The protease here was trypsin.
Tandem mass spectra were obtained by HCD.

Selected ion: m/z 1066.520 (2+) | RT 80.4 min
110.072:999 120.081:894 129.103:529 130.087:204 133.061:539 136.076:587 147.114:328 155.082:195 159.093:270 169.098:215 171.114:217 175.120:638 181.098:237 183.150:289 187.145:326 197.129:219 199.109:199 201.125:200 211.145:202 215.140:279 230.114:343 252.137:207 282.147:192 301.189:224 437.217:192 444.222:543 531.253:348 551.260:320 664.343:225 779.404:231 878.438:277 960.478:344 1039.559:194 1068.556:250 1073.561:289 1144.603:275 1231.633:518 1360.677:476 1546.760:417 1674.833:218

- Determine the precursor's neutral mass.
  2131.025 Da, i.e. (m/z − 1.00728) × 2.

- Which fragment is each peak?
  175.120 [y1 +R], 444.222 [y4 +PGD], 531.253 [y5 +S], 960.478 [y9], 1073.561 [y10 +L], 1144.603 [y11 +A], 1231.633 [y12 +S], 1360.677 [y13 +E], 1546.760 [y14 +W], 1674.833 [y16 +GA], 199.109 [b2 +PT], 181.098 [b2-H2O], 282.147 [b3-H2O], 171.114 [a2], 230.114 [int. TGA], 159.093 [W immonium]

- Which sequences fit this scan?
  PTTGTGAWESALTNTLSPGDR
Confidence: confident, 99%
Other contenders: none found